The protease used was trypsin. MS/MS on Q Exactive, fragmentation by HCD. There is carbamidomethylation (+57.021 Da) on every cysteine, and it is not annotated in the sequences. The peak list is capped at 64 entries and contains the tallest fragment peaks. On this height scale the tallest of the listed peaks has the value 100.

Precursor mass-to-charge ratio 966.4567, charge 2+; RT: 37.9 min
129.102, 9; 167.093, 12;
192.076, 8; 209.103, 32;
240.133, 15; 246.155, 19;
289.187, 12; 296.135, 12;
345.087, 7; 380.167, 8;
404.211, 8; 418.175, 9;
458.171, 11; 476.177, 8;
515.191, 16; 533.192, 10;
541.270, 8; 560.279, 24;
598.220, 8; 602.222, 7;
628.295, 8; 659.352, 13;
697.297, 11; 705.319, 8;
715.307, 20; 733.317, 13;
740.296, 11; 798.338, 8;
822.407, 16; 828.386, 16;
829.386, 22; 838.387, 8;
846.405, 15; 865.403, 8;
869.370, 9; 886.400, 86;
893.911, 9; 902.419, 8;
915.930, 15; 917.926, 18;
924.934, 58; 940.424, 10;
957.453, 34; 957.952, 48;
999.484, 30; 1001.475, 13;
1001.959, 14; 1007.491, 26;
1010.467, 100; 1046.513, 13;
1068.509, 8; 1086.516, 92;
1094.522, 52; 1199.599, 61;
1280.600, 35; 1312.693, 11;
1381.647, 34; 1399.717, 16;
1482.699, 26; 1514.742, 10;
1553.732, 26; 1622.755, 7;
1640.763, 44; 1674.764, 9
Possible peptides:
1. EKCDSIISIGGGSSHDAAK [99%]
PTMs: only the fixed ones
Formula: C78H130N24O31S
Bonds covered: 12 of 18
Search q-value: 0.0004
Residues whose order the peaks leave open: E1-K2, G11-S14, A17-K19
Peak labels:
| m/z | ion |
|---|---|
| 1086.516 | y12 |
| 886.400 | y10 |
| 1199.599 | y13 |
| 957.952 | p-17(2+) |
| 957.453 | p-18(2+) |
| 999.484 | y11 |
| 829.386 | y9 |
| 715.307 | b6-18 |
| 515.191 | b4-18 |
| 828.386 | b7-18 |
| 1399.717 | y15 |
| 240.133 | b2-18 |
| 846.405 | b7 |
| 1046.513 | b9 |
| 733.317 | b6 |
| 289.187 | y3 |
| 1312.693 | y14 |
| 1514.742 | y16 |
| 129.102 | y1-18 |
| 418.175 | b3 |
| 1674.764 | y17 |
| 869.370 | y10-17 |
| 476.177 | internal CDSI |
| 404.211 | y4 |
| 705.319 | a6 |
| 1068.509 | y12-18 |
| 541.270 | y5 |
| 602.222 | b5-18 |